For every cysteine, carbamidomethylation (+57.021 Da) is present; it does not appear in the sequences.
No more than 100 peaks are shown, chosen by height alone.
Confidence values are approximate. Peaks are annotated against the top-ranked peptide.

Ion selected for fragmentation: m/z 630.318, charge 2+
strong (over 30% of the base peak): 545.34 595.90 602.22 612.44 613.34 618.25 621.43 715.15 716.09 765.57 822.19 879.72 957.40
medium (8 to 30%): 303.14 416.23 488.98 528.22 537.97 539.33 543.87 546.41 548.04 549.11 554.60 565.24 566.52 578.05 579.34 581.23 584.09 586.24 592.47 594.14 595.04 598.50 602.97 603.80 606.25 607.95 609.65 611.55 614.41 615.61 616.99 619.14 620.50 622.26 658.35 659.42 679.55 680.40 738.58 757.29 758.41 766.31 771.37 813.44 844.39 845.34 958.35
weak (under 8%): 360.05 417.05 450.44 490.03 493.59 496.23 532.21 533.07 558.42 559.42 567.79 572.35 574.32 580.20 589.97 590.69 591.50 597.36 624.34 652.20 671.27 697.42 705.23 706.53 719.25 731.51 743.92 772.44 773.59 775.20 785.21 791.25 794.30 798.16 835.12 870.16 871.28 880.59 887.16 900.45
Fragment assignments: 303.14 is y2, 416.23 is y3, 545.34 is y4, 658.35 is y5, 771.37 is y6, 900.45 is y7, 543.87 is y9++, 360.05 is b3, 602.22 is b5, 844.39 is b7, 957.40 is b8, 528.22 is y4-NH3, 621.43 is p-H2O++, 417.05 is y3 iso1, 546.41 is y4 iso1, 659.42 is y5 iso1, 772.44 is y6 iso1, 845.34 is b7 iso1, 958.35 is b8 iso1
ID: (ac)-MDAELLELQR, 99%
Chemical formula: C53H90N14O19S
Theoretical neutral mass: 1258.6227 Da
Explained intensity: 27%
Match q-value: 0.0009
Neutral mass: 1258.621 Da
Order not fixed by the main ion series: D2-A3, Q9-R10

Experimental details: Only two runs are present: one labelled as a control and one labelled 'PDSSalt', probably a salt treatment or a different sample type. Digestion enzyme: trypsin. Note that fragmentation was by CID. Fragment tolerance: 0.5 m/z.